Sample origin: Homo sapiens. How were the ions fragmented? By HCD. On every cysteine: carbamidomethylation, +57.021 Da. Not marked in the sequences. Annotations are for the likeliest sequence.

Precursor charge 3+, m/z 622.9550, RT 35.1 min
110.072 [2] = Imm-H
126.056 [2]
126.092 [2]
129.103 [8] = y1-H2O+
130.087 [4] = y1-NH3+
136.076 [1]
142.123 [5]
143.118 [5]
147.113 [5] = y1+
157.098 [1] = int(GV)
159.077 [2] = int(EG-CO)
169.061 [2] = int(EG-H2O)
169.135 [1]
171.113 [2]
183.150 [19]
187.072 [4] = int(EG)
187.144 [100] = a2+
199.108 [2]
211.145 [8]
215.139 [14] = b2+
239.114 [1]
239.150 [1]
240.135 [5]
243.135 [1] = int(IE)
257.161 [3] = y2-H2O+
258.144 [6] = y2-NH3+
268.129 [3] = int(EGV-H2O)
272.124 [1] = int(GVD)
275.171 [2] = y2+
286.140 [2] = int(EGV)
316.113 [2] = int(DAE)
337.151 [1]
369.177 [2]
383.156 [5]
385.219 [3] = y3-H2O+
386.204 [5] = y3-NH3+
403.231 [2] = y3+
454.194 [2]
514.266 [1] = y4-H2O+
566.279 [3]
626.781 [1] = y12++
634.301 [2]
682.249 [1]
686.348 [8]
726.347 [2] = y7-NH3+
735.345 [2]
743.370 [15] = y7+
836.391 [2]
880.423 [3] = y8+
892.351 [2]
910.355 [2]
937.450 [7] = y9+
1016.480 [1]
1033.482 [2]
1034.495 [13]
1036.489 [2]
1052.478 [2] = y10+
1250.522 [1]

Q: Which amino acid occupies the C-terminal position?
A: K = lysine.

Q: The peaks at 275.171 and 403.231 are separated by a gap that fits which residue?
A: It works out to 128.060, which fits glutamine (Q) (residue mass 128.059).

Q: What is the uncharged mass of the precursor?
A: Using (m/z − 1.00728) × 3, the mass is 1865.843 Da.

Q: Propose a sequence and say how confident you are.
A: TIEGVDAEDGHGPGEQQK [99%]

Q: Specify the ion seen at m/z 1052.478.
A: At m/z 1052.478 the ion is y10+, which denotes the last 10 residues (DGHGPGEQQK), charge 1+.